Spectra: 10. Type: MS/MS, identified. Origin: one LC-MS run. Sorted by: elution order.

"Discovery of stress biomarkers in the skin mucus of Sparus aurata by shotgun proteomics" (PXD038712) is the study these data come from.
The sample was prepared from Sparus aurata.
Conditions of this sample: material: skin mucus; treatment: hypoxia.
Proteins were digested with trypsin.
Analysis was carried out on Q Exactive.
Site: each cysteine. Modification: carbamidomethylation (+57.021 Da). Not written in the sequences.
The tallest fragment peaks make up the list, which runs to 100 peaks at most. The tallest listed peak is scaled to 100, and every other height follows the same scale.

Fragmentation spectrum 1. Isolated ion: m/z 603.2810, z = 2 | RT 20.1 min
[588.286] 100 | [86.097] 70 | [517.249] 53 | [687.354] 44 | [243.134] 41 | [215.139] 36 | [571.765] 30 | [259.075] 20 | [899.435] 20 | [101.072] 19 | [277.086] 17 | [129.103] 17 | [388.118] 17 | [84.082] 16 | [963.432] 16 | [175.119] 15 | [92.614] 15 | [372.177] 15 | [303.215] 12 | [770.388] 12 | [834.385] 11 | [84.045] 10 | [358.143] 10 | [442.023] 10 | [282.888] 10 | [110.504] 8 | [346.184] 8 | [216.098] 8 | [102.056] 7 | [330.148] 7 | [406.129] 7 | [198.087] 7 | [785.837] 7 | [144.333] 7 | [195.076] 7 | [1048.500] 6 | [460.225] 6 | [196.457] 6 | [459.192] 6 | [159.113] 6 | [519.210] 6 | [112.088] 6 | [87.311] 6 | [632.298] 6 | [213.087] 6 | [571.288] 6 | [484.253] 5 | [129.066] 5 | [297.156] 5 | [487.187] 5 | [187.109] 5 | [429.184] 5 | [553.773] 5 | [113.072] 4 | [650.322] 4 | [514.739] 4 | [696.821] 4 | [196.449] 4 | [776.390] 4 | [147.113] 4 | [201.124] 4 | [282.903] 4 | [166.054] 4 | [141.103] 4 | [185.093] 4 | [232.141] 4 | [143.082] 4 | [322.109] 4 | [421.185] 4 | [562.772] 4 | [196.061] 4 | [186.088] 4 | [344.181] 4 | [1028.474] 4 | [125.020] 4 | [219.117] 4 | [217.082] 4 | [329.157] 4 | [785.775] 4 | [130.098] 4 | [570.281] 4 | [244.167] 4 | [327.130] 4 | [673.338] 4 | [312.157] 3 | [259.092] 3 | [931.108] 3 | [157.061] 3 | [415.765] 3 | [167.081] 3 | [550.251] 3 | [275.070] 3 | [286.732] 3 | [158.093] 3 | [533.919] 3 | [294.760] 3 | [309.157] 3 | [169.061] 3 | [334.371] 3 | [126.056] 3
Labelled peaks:
y(1): 175.12
y(2): 232.14
y(3): 346.18
y(4): 460.23
y(5): 517.25
y(6): 588.29
y(7): 687.35
y(7)++: 344.18
y(8): 834.39
y(9): 963.43
b(2): 243.13
b(3): 372.18
b(4): 519.21
y(1)-NH3: 158.09
y(3)-NH3: 329.16
y(8)-CH4SO: 770.39
y(9)-CH4SO: 899.44
y(10)-CH4SO: 1028.47
a(2): 215.14
precursor-CH4SO++: 571.29
AG-CO internal: 101.07
AG internal: 129.07
EM[+15.9949]-H2O internal: 259.08
EE internal: 259.09
EM[+15.9949] internal: 277.09
EEM[+15.9949]-H2O internal: 388.12
EEM[+15.9949] internal: 406.13
imm. E-H2O: 84.05
imm. L/I: 86.10
imm. E: 102.06
imm. R-NH3: 112.09
Candidate peptides:
1. IEEM[+15.9949]VAGNNGR - 99%
Modifications: oxidation on M4 | Chemical formula: C47H80N16O19S | Bonds covered: 9 of 10 | Measured neutral mass: 1204.547 Da | Residues whose order the peaks leave open: I1-E2

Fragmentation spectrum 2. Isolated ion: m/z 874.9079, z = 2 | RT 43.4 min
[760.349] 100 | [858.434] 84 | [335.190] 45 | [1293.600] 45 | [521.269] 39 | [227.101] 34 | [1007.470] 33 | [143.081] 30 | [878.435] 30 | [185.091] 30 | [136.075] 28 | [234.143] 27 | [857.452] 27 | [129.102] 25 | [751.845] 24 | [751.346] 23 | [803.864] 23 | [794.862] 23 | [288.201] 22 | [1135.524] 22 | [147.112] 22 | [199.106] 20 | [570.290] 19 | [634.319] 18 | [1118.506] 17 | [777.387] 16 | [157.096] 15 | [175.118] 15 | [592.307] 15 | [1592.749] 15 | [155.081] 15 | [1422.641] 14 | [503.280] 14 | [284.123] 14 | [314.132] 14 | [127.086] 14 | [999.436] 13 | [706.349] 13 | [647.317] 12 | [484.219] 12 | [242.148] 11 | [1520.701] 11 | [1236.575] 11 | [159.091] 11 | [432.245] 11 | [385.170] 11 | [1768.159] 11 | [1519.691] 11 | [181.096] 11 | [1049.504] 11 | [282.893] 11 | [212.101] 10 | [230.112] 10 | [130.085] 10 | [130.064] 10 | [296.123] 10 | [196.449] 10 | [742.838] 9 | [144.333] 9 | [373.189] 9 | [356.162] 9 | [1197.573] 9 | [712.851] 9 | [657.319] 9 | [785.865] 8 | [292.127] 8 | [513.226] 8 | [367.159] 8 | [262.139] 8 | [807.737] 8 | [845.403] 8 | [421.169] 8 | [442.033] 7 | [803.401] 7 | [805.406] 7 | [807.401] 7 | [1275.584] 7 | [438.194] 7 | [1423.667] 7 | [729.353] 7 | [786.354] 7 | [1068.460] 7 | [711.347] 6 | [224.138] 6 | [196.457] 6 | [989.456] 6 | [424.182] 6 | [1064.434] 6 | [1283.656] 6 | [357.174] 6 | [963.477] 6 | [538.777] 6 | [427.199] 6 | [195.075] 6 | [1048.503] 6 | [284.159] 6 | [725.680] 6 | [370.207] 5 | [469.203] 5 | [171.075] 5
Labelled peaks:
y(1): 147.11
y(2): 234.14
y(3): 335.19
y(4): 521.27
y(5): 592.31
y(6): 706.35
y(7): 777.39
y(8): 878.44
y(9): 1007.47
y(10): 1135.52
y(11): 1236.58
y(12): 1293.60
y(13): 1422.64
y(14): 1519.69
y(14)++: 760.35
y(15)++: 803.86
b(2): 143.08
b(3): 230.11
b(6): 513.23
y(1)-H2O: 129.10
y(1)-NH3: 130.09
y(9)-H2O: 989.46
y(10)-NH3: 1118.51
y(12)-H2O: 1275.58
y(14)-H2O++: 751.35
y(15)-H2O++: 794.86
b(3)-H2O: 212.10
b(5)-H2O: 438.19
SP-CO internal: 157.10
SP internal: 185.09
PE-CO internal: 199.11
PE internal: 227.10
PEG internal: 284.12
SPE-H2O internal: 296.12
SPE internal: 314.13
ASPE internal: 385.17
imm. W: 159.09
y(14)-H2O++ iso1: 751.85
y(14) iso1: 1520.70
Candidate peptides:
1. AASPEGTQETANAWTSK - 99%
Modifications: none | Chemical formula: C73H113N21O29 | Bonds covered: 15 of 16 | Measured neutral mass: 1747.801 Da | Residues whose order the peaks leave open: none

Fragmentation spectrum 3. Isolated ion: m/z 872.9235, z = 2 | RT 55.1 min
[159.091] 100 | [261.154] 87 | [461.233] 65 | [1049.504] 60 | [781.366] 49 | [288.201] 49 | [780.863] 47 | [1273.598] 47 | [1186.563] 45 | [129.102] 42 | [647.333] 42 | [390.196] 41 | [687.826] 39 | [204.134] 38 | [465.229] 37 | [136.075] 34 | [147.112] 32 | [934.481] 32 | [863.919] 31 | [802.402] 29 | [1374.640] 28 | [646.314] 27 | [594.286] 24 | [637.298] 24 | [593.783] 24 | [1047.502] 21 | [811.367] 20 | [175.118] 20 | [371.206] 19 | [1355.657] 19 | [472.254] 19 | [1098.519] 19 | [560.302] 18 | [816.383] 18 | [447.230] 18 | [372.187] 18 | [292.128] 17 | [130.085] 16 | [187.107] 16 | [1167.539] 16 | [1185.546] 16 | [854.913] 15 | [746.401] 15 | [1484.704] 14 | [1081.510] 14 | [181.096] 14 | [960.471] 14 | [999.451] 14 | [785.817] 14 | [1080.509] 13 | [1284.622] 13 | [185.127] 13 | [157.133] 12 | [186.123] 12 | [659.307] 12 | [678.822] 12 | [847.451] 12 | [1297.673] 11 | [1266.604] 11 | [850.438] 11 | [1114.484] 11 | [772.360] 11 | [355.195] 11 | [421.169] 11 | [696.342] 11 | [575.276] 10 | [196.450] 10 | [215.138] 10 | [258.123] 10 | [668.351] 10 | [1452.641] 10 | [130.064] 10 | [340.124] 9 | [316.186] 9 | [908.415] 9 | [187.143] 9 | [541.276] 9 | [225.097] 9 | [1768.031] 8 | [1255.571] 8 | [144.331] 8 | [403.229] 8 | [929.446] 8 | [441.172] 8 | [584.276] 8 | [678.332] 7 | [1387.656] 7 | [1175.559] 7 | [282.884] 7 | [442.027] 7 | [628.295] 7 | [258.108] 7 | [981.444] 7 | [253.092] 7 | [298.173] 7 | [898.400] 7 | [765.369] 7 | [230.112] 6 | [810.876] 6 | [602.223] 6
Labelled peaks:
y(1): 147.11
y(2): 204.13
y(3): 261.15
y(4): 390.20
y(5): 461.23
y(6): 560.30
y(7): 647.33
y(8): 746.40
y(9): 847.45
y(10): 934.48
y(11): 1049.50
y(12): 1186.56
y(12)++: 593.78
y(13): 1273.60
y(13)++: 637.30
y(14): 1374.64
y(14)++: 687.83
y(15)++: 780.86
y(16)++: 816.38
b(2): 185.13
b(3): 371.21
b(4): 472.25
b(6): 696.34
b(7): 811.37
b(8): 898.40
b(9): 999.45
b(10): 1098.52
b(11): 1185.55
b(12): 1284.62
b(13): 1355.66
b(13)++: 678.33
b(14): 1484.70
y(1)-H2O: 129.10
y(1)-NH3: 130.09
y(2)-H2O: 186.12
y(2)-NH3: 187.11
y(4)-H2O: 372.19
y(13)-H2O: 1255.57
y(13)-H2O++: 628.30
y(14)-H2O++: 678.82
y(15)-NH3++: 772.36
b(5)-H2O: 541.28
b(9)-H2O: 981.44
b(10)-H2O: 1080.51
b(11)-H2O: 1167.54
b(11)-H2O++: 584.28
b(12)-H2O: 1266.60
a(2): 157.13
a(6): 668.35
precursor-H2O++: 863.92
SH internal: 225.10
HD internal: 253.09
AEG internal: 258.11
AW internal: 258.12
SHD internal: 340.12
TSHD internal: 441.17
imm. W: 159.09
y(12)++ iso1: 594.29
y(15)++ iso1: 781.37
b(10)-H2O iso1: 1081.51
Candidate peptides:
1. LAWTSHDSTVSVAEGGK - 90%
Modifications: none | Chemical formula: C75H117N21O27 | Bonds covered: 16 of 16 | Measured neutral mass: 1743.832 Da | Residues whose order the peaks leave open: none
Probable co-eluting peptide: YQEM[+15.9949]QSSAGVAGDDLR (2+), giving y(1) 175.12, y(2) 288.20, b(2) 292.13, y(3) 403.23, b(3) 421.17, y(5) 575.28, y(6) 646.31, y(8) 802.40, y(10) 960.47, y(11) 1047.50, y(12) 1175.56

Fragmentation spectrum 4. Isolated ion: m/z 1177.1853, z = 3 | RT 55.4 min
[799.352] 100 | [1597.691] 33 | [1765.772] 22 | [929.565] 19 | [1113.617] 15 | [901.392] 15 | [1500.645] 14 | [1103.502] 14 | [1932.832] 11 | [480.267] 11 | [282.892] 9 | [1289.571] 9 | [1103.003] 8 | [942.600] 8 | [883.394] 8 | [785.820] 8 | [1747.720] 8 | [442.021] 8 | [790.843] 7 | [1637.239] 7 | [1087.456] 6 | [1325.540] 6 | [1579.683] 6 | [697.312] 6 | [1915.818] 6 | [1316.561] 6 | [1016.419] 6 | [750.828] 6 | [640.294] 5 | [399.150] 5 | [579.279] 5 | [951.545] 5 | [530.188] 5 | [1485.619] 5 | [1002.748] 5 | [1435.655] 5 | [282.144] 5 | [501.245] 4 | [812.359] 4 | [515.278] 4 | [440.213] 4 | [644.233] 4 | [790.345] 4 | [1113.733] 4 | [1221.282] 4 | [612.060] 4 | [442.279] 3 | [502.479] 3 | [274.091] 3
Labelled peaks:
y(4): 480.27
y(5): 640.29
y(8): 901.39
y(9): 1016.42
y(10): 1087.46
y(12): 1316.56
y(14): 1500.65
y(14)++: 750.83
y(15): 1597.69
y(15)++: 799.35
y(17): 1765.77
y(17)++: 883.39
y(22)++: 1103.00
b(12): 1325.54
b(19): 1932.83
y(15)-H2O: 1579.68
y(15)-H2O++: 790.35
y(15)-NH3++: 790.84
b(4)-NH3: 399.15
b(5)-NH3: 530.19
b(6)-H2O: 644.23
b(17)-NH3: 1747.72
b(19)-NH3: 1915.82
SPP internal: 282.14
PPSSA internal: 440.21
y(22)++ iso1: 1103.50
Candidate peptides:
1. QETGMDYKPGMSPPSSAPAPPSTQADSSSCPHAR - 90%
Modifications: only the fixed ones | Chemical formula: C145H225N43O54S3 | Bonds covered: 10 of 33 | Measured neutral mass: 3528.534 Da | Residues whose order the peaks leave open: Q1-S12, P13-A17, P18-A19, P21-S22, T23-Q24, P31-R34

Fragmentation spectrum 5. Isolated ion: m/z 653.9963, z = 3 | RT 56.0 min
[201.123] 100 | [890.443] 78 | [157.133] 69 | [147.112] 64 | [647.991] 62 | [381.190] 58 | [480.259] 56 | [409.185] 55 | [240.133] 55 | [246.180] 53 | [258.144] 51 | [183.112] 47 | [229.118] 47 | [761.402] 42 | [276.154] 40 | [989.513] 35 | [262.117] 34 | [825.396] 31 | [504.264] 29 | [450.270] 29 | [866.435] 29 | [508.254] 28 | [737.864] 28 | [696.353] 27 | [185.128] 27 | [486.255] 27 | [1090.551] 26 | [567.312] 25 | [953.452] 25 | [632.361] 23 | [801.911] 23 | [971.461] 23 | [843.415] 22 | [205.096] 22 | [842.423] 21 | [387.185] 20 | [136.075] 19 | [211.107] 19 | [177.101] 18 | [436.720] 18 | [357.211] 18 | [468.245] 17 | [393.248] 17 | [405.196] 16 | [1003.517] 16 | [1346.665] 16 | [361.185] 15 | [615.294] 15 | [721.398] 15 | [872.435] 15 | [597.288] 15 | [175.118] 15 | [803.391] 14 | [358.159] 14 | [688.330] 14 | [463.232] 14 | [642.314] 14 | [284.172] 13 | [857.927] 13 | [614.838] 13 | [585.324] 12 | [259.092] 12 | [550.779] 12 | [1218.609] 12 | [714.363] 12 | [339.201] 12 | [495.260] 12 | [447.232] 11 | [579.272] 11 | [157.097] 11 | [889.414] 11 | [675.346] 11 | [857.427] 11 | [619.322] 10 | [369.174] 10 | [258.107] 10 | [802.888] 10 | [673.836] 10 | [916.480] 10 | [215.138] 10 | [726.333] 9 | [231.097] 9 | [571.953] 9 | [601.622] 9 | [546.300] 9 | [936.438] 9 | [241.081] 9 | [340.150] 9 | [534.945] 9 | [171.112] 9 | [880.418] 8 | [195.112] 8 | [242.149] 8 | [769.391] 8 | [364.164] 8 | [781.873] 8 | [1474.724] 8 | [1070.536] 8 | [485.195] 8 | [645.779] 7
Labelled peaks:
y(1): 147.11
y(2): 276.15
y(3): 405.20
y(4): 504.26
y(5): 632.36
y(6): 761.40
y(7): 890.44
y(8): 989.51
y(8)++: 495.26
y(11)++: 688.33
y(12): 1474.72
y(12)++: 737.86
y(13)++: 801.91
y(13)+++: 534.95
y(14)++: 866.44
b(2): 229.12
b(3): 358.16
b(4): 486.26
b(5): 585.32
b(6): 714.36
b(7): 843.42
b(8): 971.46
b(9): 1070.54
y(2)-H2O: 258.14
y(3)-H2O: 387.19
y(7)-H2O: 872.44
y(7)-H2O++: 436.72
y(9)-NH3++: 550.78
y(10)-NH3++: 615.29
y(14)-H2O++: 857.43
y(14)-NH3++: 857.93
b(2)-H2O: 211.11
b(3)-H2O: 340.15
b(4)-H2O: 468.25
b(5)-H2O: 567.31
b(6)-H2O: 696.35
b(7)-H2O: 825.40
b(8)-H2O: 953.45
b(13)-H2O++: 769.39
a(2): 201.12
precursor-H2O+++: 647.99
EE-CO internal: 231.10
EE-H2O internal: 241.08
EQ internal: 258.11
EE internal: 259.09
VEK-H2O internal: 339.20
VEK internal: 357.21
Candidate peptides:
1. EVEKVEEQVEEKVEEK - 99%
Modifications: none | Chemical formula: C83H138N20O34 | Bonds covered: 14 of 15 | Measured neutral mass: 1958.967 Da | Residues whose order the peaks leave open: E1-V2

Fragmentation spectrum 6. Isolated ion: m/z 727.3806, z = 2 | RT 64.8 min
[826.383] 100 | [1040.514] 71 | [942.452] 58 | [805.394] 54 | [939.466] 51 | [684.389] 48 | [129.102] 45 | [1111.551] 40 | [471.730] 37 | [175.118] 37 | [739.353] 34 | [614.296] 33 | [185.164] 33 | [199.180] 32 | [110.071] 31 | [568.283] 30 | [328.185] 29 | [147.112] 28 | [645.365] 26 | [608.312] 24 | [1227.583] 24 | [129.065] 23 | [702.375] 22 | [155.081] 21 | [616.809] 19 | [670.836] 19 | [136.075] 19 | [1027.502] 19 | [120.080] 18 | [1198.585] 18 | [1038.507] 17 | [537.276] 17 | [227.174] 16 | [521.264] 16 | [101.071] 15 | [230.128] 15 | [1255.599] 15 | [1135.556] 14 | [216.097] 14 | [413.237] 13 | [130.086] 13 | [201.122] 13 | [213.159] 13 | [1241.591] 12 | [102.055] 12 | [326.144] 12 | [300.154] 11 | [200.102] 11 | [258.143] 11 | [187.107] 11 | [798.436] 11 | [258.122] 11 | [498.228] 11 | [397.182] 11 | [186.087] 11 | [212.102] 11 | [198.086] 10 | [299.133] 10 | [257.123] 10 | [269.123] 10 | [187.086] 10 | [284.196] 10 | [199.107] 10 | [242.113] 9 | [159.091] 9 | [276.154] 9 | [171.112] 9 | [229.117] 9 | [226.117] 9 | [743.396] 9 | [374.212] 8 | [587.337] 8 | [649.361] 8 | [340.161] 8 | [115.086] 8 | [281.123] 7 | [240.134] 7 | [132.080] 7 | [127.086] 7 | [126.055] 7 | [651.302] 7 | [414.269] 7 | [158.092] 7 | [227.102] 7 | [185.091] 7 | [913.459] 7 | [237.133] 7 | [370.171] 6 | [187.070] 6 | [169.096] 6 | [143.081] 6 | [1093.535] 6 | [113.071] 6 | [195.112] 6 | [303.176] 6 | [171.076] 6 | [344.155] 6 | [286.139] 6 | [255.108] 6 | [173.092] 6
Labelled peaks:
y(1): 147.11
y(2): 276.15
y(5): 587.34
y(6): 684.39
y(7): 798.44
y(8): 913.46
y(9): 1027.50
y(11): 1241.59
b(2): 213.16
b(3): 328.19
y(1)-H2O: 129.10
y(1)-NH3: 130.09
y(2)-H2O: 258.14
a(2): 185.16
imm. E: 102.06
Candidate peptides:
1. VLDVNDNPPTLEK - 90%
Modifications: none | Chemical formula: C63H104N16O23 | Bonds covered: 9 of 12 | Measured neutral mass: 1452.747 Da | Residues whose order the peaks leave open: V1-L2, P9-L11
Probable co-eluting peptide: LLGEVHCGSNVLR (2+), giving y(1) 175.12, b(2) 227.17, b(3) 284.20, b(4) 413.24, y(6) 645.37, b(6) 649.36, y(7) 805.39, y(8) 942.45, y(11) 1227.58

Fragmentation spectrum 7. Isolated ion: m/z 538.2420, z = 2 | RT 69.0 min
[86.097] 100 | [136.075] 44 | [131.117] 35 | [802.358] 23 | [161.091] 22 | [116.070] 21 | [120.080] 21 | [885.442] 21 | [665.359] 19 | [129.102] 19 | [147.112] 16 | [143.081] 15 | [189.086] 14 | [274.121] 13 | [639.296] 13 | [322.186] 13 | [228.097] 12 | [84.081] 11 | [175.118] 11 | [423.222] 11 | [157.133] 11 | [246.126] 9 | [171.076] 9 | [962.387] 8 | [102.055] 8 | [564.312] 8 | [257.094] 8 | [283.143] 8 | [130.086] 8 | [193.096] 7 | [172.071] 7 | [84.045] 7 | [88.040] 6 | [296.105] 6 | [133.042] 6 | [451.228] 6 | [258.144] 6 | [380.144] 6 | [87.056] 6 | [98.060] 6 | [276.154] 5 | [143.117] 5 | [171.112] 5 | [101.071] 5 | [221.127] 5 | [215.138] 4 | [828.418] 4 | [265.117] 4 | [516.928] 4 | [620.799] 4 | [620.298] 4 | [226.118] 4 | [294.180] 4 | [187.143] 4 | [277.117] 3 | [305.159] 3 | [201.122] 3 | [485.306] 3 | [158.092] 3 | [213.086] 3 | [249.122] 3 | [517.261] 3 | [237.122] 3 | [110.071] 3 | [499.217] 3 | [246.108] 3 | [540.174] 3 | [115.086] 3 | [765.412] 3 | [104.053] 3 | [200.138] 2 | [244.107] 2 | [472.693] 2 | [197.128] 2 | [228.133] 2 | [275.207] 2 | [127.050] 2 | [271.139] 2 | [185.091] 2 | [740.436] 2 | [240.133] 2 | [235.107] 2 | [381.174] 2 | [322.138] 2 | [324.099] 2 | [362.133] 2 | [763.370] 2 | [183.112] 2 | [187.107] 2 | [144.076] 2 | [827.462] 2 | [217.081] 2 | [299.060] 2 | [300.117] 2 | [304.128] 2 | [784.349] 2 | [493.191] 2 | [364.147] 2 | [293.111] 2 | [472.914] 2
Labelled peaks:
y(1): 147.11
y(2): 276.15
y(3): 423.22
y(5): 639.30
y(6): 802.36
y(7): 962.39
b(2): 274.12
y(1)-H2O: 129.10
y(1)-NH3: 130.09
y(2)-H2O: 258.14
y(6)-H2O: 784.35
y(7)-H2O++: 472.69
a(2): 246.13
YTD-H2O internal: 362.13
TDF internal: 364.15
YTD internal: 380.14
TDFE internal: 493.19
CYTD internal: 540.17
imm. E-H2O: 84.05
imm. K-NH3: 84.08
imm. L/I: 86.10
imm. D: 88.04
imm. E: 102.06
imm. F: 120.08
imm. C(cam): 133.04
imm. Y: 136.08
Candidate peptides:
1. LCYTDFEK - 99%
Modifications: only the fixed ones | Chemical formula: C48H70N10O16S | Bonds covered: 6 of 7 | Measured neutral mass: 1074.469 Da | Residues whose order the peaks leave open: T4-D5

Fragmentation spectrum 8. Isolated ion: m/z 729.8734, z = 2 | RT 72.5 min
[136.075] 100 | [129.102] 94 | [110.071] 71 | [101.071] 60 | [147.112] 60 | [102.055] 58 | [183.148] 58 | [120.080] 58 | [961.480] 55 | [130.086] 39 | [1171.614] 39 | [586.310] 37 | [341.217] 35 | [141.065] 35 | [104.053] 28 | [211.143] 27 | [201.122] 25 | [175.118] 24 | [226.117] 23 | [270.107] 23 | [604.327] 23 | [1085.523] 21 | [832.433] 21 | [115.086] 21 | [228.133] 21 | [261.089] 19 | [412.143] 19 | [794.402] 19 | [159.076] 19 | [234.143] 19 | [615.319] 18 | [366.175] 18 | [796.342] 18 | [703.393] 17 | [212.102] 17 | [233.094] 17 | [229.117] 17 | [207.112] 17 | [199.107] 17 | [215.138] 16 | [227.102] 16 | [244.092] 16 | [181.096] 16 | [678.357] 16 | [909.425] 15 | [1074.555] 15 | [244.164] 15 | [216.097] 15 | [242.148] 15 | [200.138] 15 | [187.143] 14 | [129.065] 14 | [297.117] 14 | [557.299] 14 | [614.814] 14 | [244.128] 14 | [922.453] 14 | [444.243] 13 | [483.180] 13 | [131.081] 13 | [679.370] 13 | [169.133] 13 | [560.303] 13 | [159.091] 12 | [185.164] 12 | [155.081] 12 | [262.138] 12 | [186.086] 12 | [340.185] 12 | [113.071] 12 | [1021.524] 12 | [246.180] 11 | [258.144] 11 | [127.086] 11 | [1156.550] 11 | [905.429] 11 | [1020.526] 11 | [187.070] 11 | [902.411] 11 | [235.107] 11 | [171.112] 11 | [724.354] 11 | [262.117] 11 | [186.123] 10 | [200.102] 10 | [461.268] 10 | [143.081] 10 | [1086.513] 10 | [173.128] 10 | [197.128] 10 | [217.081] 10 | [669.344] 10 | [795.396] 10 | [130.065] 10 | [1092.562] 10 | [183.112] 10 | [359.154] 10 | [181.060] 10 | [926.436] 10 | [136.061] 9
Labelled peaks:
y(1): 147.11
y(2): 246.18
y(5): 604.33
y(6): 703.39
y(7): 832.43
y(8): 961.48
y(9): 1074.56
y(10): 1171.61
y(10)++: 586.31
b(2): 159.08
y(1)-H2O: 129.10
y(1)-NH3: 130.09
b(2)-H2O: 141.07
b(3)-H2O: 270.11
a(2): 131.08
imm. Q: 101.07
imm. E: 102.06
Candidate peptides:
1. GTEPIEEVTEQVK - 99%
Modifications: none | Chemical formula: C62H103N15O25 | Bonds covered: 9 of 12 | Measured neutral mass: 1457.732 Da | Residues whose order the peaks leave open: G1-T2, T9-Q11

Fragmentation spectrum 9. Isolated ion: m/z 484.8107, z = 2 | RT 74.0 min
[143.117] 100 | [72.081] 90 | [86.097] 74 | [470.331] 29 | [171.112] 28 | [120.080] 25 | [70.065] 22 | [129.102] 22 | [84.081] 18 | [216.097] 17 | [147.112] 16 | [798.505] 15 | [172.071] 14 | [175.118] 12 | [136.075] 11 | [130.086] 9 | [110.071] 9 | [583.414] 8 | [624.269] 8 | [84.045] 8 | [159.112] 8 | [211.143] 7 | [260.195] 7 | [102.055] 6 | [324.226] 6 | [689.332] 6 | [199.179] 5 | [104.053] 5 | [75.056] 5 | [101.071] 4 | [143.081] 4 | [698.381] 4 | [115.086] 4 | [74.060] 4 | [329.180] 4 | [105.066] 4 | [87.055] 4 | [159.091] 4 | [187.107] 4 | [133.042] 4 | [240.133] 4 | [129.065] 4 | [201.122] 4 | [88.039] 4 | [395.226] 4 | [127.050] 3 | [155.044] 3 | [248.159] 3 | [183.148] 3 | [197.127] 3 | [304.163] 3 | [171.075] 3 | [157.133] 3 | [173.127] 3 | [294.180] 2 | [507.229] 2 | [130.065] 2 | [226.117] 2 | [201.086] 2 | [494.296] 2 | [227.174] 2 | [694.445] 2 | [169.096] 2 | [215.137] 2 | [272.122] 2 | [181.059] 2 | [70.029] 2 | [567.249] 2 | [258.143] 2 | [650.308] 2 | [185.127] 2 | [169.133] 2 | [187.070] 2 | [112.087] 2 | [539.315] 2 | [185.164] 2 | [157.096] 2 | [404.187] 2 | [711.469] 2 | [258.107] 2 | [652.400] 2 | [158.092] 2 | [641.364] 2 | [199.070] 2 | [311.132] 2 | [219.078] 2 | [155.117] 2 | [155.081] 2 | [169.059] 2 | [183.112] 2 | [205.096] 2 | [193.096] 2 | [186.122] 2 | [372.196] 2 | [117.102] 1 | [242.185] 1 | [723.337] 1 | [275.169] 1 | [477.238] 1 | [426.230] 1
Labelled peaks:
y(1): 147.11
y(2): 260.20
y(4): 470.33
y(5): 583.41
y(6): 711.47
y(7): 798.51
b(2): 171.11
b(3): 258.14
y(1)-H2O: 129.10
y(1)-NH3: 130.09
y(2)-H2O: 242.19
y(6)-NH3: 694.45
b(3)-H2O: 240.13
a(2): 143.12
VS-CO internal: 159.11
VS-H2O internal: 169.10
IP-CO internal: 183.15
VS internal: 187.11
LL-CO internal: 199.18
IP internal: 211.14
SQ internal: 216.10
LL internal: 227.17
IPL internal: 324.23
SQI internal: 329.18
SQIP internal: 426.23
imm. P: 70.07
imm. V: 72.08
imm. Q-NH3: 84.05
imm. K-NH3: 84.08
imm. L/I: 86.10
imm. Q: 101.07
Candidate peptides:
1. AVSQIPLLK - 99%
Modifications: none | Chemical formula: C45H81N11O12 | Bonds covered: 6 of 8 | Measured neutral mass: 967.607 Da | Residues whose order the peaks leave open: A1-V2, P6-L7

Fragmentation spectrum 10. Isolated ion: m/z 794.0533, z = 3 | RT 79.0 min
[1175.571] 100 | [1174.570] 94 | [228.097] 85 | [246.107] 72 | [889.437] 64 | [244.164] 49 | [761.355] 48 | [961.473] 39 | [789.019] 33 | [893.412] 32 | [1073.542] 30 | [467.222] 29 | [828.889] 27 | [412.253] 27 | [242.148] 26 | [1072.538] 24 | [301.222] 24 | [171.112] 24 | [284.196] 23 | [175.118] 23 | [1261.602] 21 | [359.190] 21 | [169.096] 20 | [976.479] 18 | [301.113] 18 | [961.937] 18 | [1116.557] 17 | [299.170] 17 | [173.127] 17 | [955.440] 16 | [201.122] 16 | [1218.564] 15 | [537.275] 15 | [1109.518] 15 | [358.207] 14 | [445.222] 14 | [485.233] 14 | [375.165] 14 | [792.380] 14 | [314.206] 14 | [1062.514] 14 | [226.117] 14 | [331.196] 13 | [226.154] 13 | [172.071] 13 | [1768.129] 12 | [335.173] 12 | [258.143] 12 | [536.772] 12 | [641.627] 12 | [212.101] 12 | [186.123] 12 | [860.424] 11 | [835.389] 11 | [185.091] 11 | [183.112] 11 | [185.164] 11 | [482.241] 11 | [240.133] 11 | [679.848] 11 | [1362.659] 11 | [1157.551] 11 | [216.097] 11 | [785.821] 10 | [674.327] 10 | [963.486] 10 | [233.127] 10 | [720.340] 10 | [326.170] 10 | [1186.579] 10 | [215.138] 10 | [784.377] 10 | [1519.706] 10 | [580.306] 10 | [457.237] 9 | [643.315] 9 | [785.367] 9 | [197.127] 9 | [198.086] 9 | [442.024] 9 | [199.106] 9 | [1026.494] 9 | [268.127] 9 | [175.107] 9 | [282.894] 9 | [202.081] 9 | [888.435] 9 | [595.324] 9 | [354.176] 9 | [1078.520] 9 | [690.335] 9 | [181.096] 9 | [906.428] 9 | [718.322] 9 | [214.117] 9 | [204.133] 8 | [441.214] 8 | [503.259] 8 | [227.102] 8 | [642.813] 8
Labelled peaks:
y(2): 244.16
y(3): 358.21
y(6): 674.33
y(7): 761.36
y(8): 860.42
y(9): 961.47
y(10): 1062.51
b(3): 246.11
b(4): 359.19
y(2)-H2O: 226.15
y(14)-H2O: 1519.71
b(3)-H2O: 228.10
a(4): 331.20
AGS-H2O internal: 198.09
AGS internal: 216.10
PAG internal: 226.12
PYN internal: 375.17
PAGSAT internal: 485.23
Candidate peptides:
1. SSALPAGSATPYNTTTVSNMANPK - 90%
Modifications: none | Chemical formula: C100H162N28O37S | Bonds covered: 9 of 23 | Measured neutral mass: 2379.138 Da | Residues whose order the peaks leave open: S1-A3, P5-T14, N19-A21, P23-K24